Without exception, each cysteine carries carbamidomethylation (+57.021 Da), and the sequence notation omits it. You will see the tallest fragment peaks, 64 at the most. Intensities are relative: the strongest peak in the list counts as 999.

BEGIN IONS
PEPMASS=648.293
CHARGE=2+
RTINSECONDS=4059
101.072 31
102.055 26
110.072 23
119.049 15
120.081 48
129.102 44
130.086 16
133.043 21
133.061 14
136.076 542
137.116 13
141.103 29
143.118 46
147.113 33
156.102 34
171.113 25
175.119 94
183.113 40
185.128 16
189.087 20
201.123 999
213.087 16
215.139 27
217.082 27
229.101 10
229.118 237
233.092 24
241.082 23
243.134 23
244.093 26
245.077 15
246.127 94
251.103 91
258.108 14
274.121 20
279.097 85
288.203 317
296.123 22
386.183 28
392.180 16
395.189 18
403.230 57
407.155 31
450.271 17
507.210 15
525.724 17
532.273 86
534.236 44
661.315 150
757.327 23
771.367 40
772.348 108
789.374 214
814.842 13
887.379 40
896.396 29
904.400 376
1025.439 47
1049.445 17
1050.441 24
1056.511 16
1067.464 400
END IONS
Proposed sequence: DIYN(deam)QEEDLR, high, 99%
Mods: deamidation on N4; Elemental formula: C54H82N14O23; Calculated monoisotopic mass: 1294.5677 Da; Intensity explained: 83%; Backbone bonds with an ion: 8 of 9; From protein: HLA class II histocompatibility antigen, DR beta 5 chain (HLA-DRB5, Q30154); Protein's organism: Homo sapiens
Assignments: Imm-Q at 101.072, Imm-E at 102.055, Imm-Y at 136.076, y1 at 175.119, a2 at 201.123, int(ED-28) at 217.082, b2 at 229.118, int(N(deam)Q) at 244.093, int(ED) at 245.077, int(YN(deam)-28) at 251.103, int(QE) at 258.108, int(YN(deam)) at 279.097, y2 at 288.203, y6-18^2 at 386.183, b3 at 392.180, y6^2 at 395.189, y3 at 403.230, int(YN(deam)Q) at 407.155, b4 at 507.210, y8-17^2 at 525.724, y4 at 532.273, y8^2 at 534.236, y5 at 661.315, y6-18 at 771.367, y6-17 at 772.348, y6 at 789.374, y7-17 at 887.379, y7 at 904.400, y8-18 at 1049.445, y8-17 at 1050.441, y8 at 1067.464

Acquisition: Sample species: Homo sapiens. Experimental condition: material: formalin-fixed paraffin-embedded tumor tissue; clinical group: diffuse large B-cell lymphoma; mixed: patient tumor and super-SILAC cell line standard; extract: tryptic peptides, strong anion exchange fractionation. Proteolysis: trypsin. These are HCD spectra.